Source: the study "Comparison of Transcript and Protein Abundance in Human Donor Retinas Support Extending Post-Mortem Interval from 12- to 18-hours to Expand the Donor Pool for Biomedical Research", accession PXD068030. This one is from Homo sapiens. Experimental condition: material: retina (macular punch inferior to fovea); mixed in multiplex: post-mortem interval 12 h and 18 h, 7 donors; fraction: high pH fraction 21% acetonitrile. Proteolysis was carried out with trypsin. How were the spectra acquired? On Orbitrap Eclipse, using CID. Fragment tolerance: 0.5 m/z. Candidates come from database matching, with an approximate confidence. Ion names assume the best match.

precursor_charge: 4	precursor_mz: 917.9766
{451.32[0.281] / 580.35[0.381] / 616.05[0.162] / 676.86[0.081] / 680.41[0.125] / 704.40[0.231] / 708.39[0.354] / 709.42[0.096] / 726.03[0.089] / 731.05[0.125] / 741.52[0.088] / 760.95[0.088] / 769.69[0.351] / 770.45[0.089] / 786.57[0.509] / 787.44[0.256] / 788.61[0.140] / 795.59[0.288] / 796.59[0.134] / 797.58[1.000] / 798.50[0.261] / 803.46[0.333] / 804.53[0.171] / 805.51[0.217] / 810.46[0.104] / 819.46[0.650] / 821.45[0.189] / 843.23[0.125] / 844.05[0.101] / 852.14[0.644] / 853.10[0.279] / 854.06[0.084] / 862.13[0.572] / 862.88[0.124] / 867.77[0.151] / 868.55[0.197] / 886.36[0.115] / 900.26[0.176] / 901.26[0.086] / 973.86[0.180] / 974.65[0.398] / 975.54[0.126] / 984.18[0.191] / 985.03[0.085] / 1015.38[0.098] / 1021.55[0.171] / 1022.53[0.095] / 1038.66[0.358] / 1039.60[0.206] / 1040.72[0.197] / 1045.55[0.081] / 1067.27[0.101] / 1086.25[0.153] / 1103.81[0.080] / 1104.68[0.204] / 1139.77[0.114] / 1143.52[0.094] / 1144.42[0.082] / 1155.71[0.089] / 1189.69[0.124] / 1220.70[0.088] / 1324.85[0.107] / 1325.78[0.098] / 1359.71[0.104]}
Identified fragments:
451.32	y1
580.35	y2
708.39	y3
821.45	y4
1021.55	y6
797.58	y12(2+)
862.13	y13(2+)
984.18	y15(2+)
1155.71	y18(2+)
704.40	b4
803.46	b5
1045.55	b7
1359.71	b10
852.14	b13(2+)
1038.66	b16(2+)
1067.27	b17(2+)
1324.85	b22(2+)
1103.81	y7-NH3
709.42	y3+i
804.53	b5+i
1022.53	y6+i
Candidate peptides:
  [TMTpro]-SQAIVNQNAETELMLEGDDDAVSLLQEK[TMTpro], 99%
Calculated mass: 3667.8748 Da
Intensity explained: 43%
Bonds covered: 13 of 27
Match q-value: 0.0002
Source protein: Neurobeachin (NBEA, Q8NFP9)
Location: 2116-2143
Observed mass: 3667.877 Da
Order taken from the database: S1-I4, N6-Q7, N8-E10, T11-L13, M14-L15, D18-V22, S23-L24